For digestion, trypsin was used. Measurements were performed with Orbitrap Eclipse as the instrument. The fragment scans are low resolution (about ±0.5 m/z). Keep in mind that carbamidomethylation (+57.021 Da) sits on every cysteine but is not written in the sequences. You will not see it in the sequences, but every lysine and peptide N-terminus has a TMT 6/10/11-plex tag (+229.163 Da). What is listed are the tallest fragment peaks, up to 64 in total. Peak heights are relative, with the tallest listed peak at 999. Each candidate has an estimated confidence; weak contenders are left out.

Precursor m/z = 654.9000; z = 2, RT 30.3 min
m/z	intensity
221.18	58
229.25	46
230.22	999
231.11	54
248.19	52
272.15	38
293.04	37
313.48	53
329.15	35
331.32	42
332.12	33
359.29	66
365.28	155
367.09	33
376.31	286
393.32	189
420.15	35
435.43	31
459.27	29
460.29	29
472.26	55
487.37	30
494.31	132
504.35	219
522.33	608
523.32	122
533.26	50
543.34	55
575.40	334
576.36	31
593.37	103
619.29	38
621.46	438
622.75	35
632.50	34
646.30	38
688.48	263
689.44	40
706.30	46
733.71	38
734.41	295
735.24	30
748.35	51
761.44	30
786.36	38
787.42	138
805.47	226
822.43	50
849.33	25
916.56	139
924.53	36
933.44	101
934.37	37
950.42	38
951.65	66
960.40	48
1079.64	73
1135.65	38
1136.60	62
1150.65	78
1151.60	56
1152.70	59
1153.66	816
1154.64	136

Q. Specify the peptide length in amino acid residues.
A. Peptide length = 7 residues.

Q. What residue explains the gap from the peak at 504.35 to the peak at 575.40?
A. The gap amounts to 71.05; the matching residue is alanine (A) at residue mass 71.04.

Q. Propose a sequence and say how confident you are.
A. YEVLAQK
Certainty: 0.99
Alternatives: -

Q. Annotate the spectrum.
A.
| m/z | ion |
|---|---|
| 359.29 | y1-NH3 |
| 365.28 | a1 |
| 376.31 | y1 |
| 393.32 | b1 |
| 487.37 | y2-NH3 |
| 494.31 | a2 |
| 504.35 | y2 |
| 522.33 | b2 |
| 523.32 | b2 isotope |
| 575.40 | y3 |
| 576.36 | y3 isotope |
| 593.37 | a3 |
| 621.46 | b3 |
| 688.48 | y4 |
| 689.44 | y4 isotope |
| 734.41 | b4 |
| 735.24 | b4 isotope |
| 787.42 | y5 or b5-H2O |
| 805.47 | b5 |
| 916.56 | y6 |
| 933.44 | b6 |
| 934.37 | b6 isotope |

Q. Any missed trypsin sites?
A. Missed sites: 0.

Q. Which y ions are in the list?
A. y1, y2, y3, y4 and y6.